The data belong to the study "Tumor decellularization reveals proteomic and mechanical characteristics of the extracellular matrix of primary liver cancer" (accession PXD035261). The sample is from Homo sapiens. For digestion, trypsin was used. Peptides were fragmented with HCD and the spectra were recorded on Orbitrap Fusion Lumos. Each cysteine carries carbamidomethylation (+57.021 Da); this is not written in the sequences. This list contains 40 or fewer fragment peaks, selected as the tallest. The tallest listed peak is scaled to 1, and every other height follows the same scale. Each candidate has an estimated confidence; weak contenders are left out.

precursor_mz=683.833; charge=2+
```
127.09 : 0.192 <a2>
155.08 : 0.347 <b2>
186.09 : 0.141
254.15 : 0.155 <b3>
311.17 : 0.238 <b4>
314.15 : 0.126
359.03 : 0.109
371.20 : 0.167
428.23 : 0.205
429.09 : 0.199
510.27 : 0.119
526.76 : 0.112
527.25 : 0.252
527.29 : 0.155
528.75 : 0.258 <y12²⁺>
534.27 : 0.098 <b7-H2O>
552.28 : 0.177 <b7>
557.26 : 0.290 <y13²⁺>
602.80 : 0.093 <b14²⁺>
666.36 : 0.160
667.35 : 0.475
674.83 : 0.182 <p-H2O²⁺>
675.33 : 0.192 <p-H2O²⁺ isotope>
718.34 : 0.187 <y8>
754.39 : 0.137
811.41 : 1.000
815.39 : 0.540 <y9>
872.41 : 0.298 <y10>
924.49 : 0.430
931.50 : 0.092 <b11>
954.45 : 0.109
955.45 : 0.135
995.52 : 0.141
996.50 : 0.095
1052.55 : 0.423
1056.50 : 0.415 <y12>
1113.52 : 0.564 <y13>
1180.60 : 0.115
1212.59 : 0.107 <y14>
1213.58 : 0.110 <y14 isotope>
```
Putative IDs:
1. GPVGPSGPPGKDGTSG (prob. 0.99)
Modifications: none | Calculated mass: 1365.6525 Da | Explained intensity: 49% | Bonds covered: 8 of 15 | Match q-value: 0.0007 | Protein match: Collagen alpha-1(III) chain (COL3A1, P02461) | Location: 1140-1155 | Measured neutral mass: 1365.651 Da | Specificity: one end was not made by the enzyme | Residues whose order the peaks leave open: G1-P2, P5-S6, P9-K11, D12-T14, S15-G16